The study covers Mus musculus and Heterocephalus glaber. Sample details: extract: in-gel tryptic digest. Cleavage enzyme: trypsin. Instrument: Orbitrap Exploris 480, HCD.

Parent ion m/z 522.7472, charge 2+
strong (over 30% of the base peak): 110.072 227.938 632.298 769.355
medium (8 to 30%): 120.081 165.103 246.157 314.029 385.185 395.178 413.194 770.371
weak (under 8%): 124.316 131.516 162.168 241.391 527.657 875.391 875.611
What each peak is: 246.157: y2 +AR; 632.298: y6; 769.355: y7 +H; 385.185: y7++; 413.194: b3 +FQH; 395.178: b3-H2O; 110.072: imm. H; 120.081: imm. F
Ranking:
  FQHPSSDAR (high)
Modifications: none | Molecular formula: C44H65N15O15 | Precursor mass error: +1.3 ppm | Explained intensity: 65% | Bonds covered: 3 of 8 | Neutral mass: 1043.480 Da | Order not shown by the fragments: F1-Q2, P4-D7, A8-R9